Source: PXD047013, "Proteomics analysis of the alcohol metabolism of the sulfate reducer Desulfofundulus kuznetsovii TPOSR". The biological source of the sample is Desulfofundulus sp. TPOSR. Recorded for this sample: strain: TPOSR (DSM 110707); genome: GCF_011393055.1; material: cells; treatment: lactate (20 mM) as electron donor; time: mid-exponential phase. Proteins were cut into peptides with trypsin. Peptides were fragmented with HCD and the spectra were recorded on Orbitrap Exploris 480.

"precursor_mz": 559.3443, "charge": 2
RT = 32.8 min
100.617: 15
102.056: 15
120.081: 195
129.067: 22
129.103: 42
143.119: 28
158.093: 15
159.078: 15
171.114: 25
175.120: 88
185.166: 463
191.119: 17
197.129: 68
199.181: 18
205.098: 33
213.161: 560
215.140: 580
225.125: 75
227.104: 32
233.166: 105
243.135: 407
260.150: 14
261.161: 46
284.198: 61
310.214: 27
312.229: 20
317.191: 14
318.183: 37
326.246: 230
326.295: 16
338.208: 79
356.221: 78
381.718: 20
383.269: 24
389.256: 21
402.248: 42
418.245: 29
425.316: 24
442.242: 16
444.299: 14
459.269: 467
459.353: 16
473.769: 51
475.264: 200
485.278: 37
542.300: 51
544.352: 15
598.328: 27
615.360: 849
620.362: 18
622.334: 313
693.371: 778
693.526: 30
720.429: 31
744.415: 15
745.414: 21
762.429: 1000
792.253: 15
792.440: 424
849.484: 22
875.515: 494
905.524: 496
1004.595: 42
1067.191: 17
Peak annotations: imm F = 120.081; internal-VA-CO = 143.119; y1-NH3+ = 158.093; internal-GT = 159.078; internal-VA = 171.114; y1+ = 175.120; a2+ = 185.166; internal-FG = 205.098; b2+ = 213.161; internal-LVA = 284.198; internal-VLV = 312.229; y3+ = 317.191; internal-VAF = 318.183; b3+ = 326.246; internal-VLVA = 383.269; y4+ = 418.245; b4+ = 425.316; y5+ = 475.264; y6+ = 622.334; y7+ = 693.371; y8+ = 792.440; y9+ = 905.524; y10+ = 1004.595
Top hit: LVLVAFGTAAR - secure
Mods: none; Share of listed intensity explained: 45%; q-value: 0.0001; Precursor neutral mass: 1116.674 Da
Likely co-fragmented peptide: EIIFGVGGGIR, 2+, precursor 559.33. Ions: b2+ = 243.135; b3+ = 356.221; y4+ = 402.248; y5+ = 459.269; y7+ = 615.360; y8+ = 762.429; y9+ = 875.515